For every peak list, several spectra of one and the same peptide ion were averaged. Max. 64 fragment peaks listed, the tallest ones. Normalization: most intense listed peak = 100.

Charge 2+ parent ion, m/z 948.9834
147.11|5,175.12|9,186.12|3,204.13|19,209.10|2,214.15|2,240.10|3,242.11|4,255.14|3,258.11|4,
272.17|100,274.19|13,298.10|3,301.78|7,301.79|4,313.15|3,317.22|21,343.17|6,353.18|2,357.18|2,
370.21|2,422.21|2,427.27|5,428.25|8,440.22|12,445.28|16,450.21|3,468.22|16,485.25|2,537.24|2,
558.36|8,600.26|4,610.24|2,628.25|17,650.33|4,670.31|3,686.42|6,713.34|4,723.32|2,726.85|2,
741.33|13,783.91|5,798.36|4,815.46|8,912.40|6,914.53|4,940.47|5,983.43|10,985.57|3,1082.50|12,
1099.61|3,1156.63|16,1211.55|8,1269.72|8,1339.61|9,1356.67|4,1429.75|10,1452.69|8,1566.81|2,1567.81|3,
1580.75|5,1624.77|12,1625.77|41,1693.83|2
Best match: ATSAHC[Carbamidomethyl]IGNAVEQIQLGK
Match probability: 99%
Alternatives: none found
Molecular formula: C79H133N25O27S; Calculated mass: 1895.9523 Da; Intensity explained: 60%; Protein: 3-oxoacyl-[acyl-carrier-protein] synthase 1 (fabB, P0A953); Protein's organism: Escherichia coli
Interpreted peaks: y1 147.11, y2 204.13, y3 317.22, y4 445.28, y5 558.36, y6 686.42, y7 815.46, y8 914.53, y9 985.57, y10 1099.61, y11 1156.63, y12 1269.72, y13 1429.75, y14 1566.81, y14^2+ 783.91, b5 468.22, b6 628.25, b7 741.33, b8 798.36, b9 912.40, b10 983.43, b11 1082.50, b12 1211.55, b13 1339.61, b13^2+ 670.31, b14 1452.69, b14^2+ 726.85, b15 1580.75, b16 1693.83, y2-H2O 186.12, y4-H2O 427.27, y4-NH3 428.25, b3-H2O 242.11, b4-H2O 313.15, b5-H2O 450.21, b6-H2O 610.24, b7-H2O 723.32, a5 440.22, a6 600.26, a7 713.34, precursor-NH3^2+ 940.47, internal AH 209.10, internal EQ-H2O 240.10, internal EQ 258.11, internal HC[Carbamidomethyl] 298.10, internal VEQ 357.18, internal QIQ 370.21, y14 iso1 1567.81

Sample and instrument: Species of origin: Escherichia coli. Precursor fragmentation: HCD.